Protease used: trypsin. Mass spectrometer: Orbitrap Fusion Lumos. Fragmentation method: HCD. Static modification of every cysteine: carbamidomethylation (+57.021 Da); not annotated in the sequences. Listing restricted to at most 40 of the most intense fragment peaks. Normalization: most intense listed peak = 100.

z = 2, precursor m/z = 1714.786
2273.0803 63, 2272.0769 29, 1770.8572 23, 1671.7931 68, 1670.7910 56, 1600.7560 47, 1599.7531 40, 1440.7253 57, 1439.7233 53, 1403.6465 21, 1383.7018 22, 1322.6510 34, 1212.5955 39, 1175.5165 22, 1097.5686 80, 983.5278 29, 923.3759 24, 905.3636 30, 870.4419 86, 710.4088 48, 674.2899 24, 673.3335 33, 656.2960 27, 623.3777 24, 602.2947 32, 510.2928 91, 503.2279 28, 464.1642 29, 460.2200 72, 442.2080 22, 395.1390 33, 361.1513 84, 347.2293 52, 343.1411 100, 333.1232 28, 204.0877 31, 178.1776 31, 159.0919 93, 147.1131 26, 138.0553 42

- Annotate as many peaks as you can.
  [(343.1411, "b3-H2O"), (159.0919, "immonium W"), (510.2928, "y4"), (870.4419, "y7"), (361.1513, "b3"), (1097.5686, "y9"), (460.2200, "b4"), (1671.7931, "y15 M+1"), (2273.0803, "y21 M+1"), (1440.7253, "y13 M+1"), (1670.7910, "y15"), (1439.7233, "y13"), (347.2293, "y3"), (710.4088, "y6"), (1600.7560, "y14 M+1"), (1599.7531, "y14"), (1212.5955, "y10"), (395.1390, "internal CAY"), (602.2947, "internal PSGNFV"), (905.3636, "b8-H2O"), (2272.0769, "y21"), (464.1642, "internal MTCA"), (983.5278, "y8"), (333.1232, "internal TCA"), (503.2279, "internal PSGNF"), (147.1131, "y1"), (623.3777, "y5"), (923.3759, "b8"), (442.2080, "b4-H2O")]

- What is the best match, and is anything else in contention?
  SSWVMTCAYAPSGNFVACGGLDNICSIYSLK 99%